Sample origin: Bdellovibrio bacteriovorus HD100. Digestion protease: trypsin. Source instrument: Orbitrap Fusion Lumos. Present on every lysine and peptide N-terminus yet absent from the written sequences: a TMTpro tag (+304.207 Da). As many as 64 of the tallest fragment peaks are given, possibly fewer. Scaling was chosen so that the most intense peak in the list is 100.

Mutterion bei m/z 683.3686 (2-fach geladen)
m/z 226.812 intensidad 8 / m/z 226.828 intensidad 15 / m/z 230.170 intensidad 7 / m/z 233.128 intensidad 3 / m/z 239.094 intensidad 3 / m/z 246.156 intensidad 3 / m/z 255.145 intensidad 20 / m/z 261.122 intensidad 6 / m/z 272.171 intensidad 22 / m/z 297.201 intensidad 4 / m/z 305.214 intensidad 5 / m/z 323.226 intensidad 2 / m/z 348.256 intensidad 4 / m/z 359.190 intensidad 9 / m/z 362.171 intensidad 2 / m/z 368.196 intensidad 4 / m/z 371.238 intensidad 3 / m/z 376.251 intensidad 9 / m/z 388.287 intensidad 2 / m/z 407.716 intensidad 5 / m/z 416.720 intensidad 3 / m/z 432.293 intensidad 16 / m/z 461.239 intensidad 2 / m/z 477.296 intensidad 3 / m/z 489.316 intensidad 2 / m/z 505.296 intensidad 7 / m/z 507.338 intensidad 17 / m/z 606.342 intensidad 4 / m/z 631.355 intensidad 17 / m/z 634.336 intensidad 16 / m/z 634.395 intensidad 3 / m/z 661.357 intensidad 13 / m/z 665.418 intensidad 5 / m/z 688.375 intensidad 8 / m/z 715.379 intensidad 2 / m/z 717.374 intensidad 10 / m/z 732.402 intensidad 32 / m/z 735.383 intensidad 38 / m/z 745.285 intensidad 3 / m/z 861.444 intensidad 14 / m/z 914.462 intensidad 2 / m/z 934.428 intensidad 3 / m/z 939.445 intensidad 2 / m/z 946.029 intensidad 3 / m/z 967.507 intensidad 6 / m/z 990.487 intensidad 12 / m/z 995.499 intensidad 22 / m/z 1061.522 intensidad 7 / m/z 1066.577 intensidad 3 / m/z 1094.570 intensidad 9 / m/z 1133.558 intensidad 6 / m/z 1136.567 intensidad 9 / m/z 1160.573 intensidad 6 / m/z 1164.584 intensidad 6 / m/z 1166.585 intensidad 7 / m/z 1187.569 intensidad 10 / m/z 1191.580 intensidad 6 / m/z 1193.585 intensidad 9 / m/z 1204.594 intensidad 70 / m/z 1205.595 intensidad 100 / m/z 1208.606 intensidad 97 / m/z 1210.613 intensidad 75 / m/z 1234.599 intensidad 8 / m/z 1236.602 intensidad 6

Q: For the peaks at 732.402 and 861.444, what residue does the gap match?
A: A residue mass of 129.043, that of glutamate (E), matches the observed gap of 129.042.

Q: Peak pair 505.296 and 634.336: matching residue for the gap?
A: The gap is 129.040, which matches glutamate (E), residue mass 129.043.

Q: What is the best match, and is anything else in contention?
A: AEETPYVPR [0.99]

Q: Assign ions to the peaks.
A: 255.145 is y2-17; 272.171 is y2; 305.214 is intact tag; 348.256 is a1; 362.171 is int(TPY); 371.238 is y3; 376.251 is b1; 461.239 is int(TPYV); 477.296 is a2; 505.296 is b2; 606.342 is a3; 631.355 is y5; 634.336 is b3; 715.379 is y6-17; 717.374 is b4-18; 732.402 is y6; 735.383 is b4; 861.444 is y7; 967.507 is a6; 990.487 is y8; 995.499 is b6; 1066.577 is a7; 1094.570 is b7